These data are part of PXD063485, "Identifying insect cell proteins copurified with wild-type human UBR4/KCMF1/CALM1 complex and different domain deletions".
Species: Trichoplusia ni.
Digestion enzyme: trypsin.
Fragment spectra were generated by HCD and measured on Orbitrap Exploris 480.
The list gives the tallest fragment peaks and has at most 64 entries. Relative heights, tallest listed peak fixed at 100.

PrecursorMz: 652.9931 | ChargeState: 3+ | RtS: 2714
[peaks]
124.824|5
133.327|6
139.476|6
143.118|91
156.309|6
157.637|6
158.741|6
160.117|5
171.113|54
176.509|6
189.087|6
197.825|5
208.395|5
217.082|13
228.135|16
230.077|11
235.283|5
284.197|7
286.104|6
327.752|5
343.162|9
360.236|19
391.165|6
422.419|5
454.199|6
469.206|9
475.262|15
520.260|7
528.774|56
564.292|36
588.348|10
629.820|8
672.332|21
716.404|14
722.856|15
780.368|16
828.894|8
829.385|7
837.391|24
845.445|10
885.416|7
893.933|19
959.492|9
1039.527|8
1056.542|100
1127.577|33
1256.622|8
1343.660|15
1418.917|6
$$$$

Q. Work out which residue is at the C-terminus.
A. K (lysine).

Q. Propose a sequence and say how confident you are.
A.
  AVLNDTSEAPNEQLDGRK, probability 99%

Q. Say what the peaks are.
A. a2 at 143.118; b2 at 171.113; internal TS at 189.087; internal DT at 217.082; internal LN at 228.135; internal ND at 230.077; b3 at 284.197; internal LND at 343.162; y3 at 360.236; internal PNEQ at 469.206; y4 at 475.262; y9-NH3 2+ at 520.260; y9 2+ at 528.774; y10 2+ at 564.292; y5 at 588.348; y12 2+ at 672.332; y6 at 716.404; y13 2+ at 722.856; y14 2+ at 780.368; y15 2+ at 837.391; y7 at 845.445; y16-NH3 2+ at 885.416; y16 2+ at 893.933; y8 at 959.492; y9-NH3 at 1039.527; y9 at 1056.542; y10 at 1127.577; y11 at 1256.622; y12 at 1343.660

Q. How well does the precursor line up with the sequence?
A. The computed m/z is 652.9922; the error is therefore +1.3 ppm.

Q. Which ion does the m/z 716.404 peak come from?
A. For m/z 716.404, the assignment is y6: the last 6 residues (QLDGRK), charge 1+.